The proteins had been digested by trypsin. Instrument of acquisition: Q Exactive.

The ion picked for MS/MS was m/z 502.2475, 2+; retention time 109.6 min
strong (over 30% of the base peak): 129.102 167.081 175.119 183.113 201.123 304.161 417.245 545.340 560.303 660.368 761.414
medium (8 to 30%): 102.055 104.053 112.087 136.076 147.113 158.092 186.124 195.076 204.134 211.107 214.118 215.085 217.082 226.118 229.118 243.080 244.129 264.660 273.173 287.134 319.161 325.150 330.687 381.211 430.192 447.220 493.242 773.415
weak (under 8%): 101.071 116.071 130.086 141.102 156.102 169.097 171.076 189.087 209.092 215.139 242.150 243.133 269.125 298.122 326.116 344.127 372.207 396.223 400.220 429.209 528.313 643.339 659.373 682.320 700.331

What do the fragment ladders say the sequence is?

The neutral mass of the precursor (m/z 502.2475, 2+) is 1002.480 Da.

y ions: C-terminus first, starting mass water plus a proton (19.018):
y1 175.119: +156.101 = R
y2 304.161: +129.042 = E
y3 417.245: +113.084 = L/I
y4 545.340: +128.095 = K
y5 660.368: +115.028 = D
y6 761.414: +101.046 = T
Delta mass, final y ion to intact peptide (MH+): 242.07 = residues not identified by this step

b series, N-terminal residue first, counted from a proton (1.007):
b 243.080: +242.073 = residues not identified by this step
b 344.127: +101.047 = T
b 700.331: +356.204 = residues not identified by this step
From the last b ion to the whole peptide (MH+, less water): 285.15 = possibly E + R, or V + W

Partial sequence: {242.073}TDKLER. Read L as L or I.

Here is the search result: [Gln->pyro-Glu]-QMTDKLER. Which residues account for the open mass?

[Gln->pyro-Glu]-QM weighs 242.073, for the gap of 242.073.
Peptide mass: 1002.480 Da (calculated).

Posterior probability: 0.99
Annotated peaks:
ion	m/z
immonium Q	101.071
immonium E	102.055
immonium M	104.053
immonium R-17	112.087
y1-17	158.092
y1	175.119
int. TD-28	189.087
a2	215.085
int. LE-28	215.139
int. TD	217.082
b2	243.080
int. LE	243.133
int. DK	244.129
y4-17(2+)	264.660
y4(2+)	273.173
y2-17	287.134
y2	304.161
b3-18	326.116
y5(2+)	330.687
b3	344.127
y6-18(2+)	372.207
y6(2+)	381.211
y3-17	400.220
y3	417.245
prec-18(2+)	493.242
y4-17	528.313
y4	545.340
y5-17	643.339
y5	660.368
b6-18	682.320
b6	700.331
y6	761.414
Likely co-fragmented peptide: EVNVLQDGK, charge 2, m/z 501.27; its peaks: y1 147.113, y2 204.134, b2 229.118, y3 319.161, y4 447.220, y5 560.303, y6 659.373, y7 773.415